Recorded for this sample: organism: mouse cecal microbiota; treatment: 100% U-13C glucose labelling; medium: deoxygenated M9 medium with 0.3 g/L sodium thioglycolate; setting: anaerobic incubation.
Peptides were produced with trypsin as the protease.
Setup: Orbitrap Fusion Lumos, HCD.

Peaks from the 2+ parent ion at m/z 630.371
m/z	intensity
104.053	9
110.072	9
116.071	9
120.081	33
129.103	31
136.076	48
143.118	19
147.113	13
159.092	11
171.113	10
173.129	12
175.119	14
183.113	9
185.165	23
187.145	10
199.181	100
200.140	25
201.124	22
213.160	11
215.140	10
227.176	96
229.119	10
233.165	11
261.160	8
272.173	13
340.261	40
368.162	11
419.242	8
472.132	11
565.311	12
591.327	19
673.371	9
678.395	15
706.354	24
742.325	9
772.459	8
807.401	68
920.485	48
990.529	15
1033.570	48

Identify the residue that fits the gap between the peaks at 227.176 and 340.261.
The match is leucine or isoleucine (L/I): gap 113.085, residue mass 113.084.

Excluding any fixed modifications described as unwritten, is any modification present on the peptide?
No, there is none to report.

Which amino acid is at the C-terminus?
Arginine, written R.

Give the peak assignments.
m/z 120.081: immonium F
m/z 175.119: y(1)
m/z 187.145: int(LT-CO)
m/z 199.181: a(2)
m/z 215.140: int(LT)
m/z 227.176: b(2)
m/z 272.173: y(2)
m/z 340.261: b(3)
m/z 419.242: y(3)
m/z 591.327: y(5)
m/z 706.354: y(6)
m/z 807.401: y(7)
m/z 920.485: y(8)
m/z 1033.570: y(9)

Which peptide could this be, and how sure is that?
ILLLTDTAFPR, probability 0.99

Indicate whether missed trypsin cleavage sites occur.
No.

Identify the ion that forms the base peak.
The peak at m/z 199.181 is assigned to a(2), which represents the first 2 residues (IL), charge 1+, minus CO.